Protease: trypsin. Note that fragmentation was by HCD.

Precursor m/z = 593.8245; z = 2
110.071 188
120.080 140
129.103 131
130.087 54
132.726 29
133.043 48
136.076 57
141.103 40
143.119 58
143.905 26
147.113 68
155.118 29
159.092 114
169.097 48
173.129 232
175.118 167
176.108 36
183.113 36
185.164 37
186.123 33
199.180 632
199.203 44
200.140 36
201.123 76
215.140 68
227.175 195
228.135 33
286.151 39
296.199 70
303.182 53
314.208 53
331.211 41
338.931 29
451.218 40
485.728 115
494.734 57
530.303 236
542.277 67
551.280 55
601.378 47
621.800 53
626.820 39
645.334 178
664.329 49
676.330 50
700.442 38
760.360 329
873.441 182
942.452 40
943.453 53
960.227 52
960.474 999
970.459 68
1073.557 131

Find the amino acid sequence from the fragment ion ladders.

From precursor m/z 593.8245 and charge 2+, the neutral mass comes to 1185.634 Da.

y ions, from the C-terminus, starting at water plus a proton (19.018):
y1 175.118: +156.100 = R
y2 303.182: +128.064 = Q
y4 530.303: +227.121 = possibly A + R, or L/I + N, or Q + V (order not shown)
y5 645.334: +115.031 = D
y6 760.360: +115.026 = D
y7 873.441: +113.081 = L/I
y8 960.474: +87.033 = S
y9 1073.557: +113.083 = L/I
Going from the last y ion to the whole peptide (MH+): 113.08 = L/I

b series, N-terminal end first, starting from the mass of a proton (1.007):
b2 227.175: +226.168 = a mass that would fit L/I + L/I
b3 314.208: +87.033 = S

Putting the steps together: LLSLDD<227.121>QR. This is not a full sequence. Mass does not tell L from I, so L stands for either.

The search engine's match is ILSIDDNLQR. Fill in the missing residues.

227.121 Da is NL, whose residues add up to 227.127.
Whole peptide: calculated 1185.635 Da, measured 1185.634.

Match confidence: confident
Assignments: 175.12 -> y1, 303.18 -> y2, 530.30 -> y4, 645.33 -> y5, 760.36 -> y6, 873.44 -> y7, 960.47 -> y8, 1073.56 -> y9, 227.18 -> b2, 314.21 -> b3, 286.15 -> y2-NH3, 943.45 -> y8-NH3, 296.20 -> b3-H2O, 199.18 -> a2, 173.13 -> int(LS-CO), 183.11 -> int(LS-H2O), 200.14 -> int(NL-CO), 201.12 -> int(LS), 228.14 -> int(NL)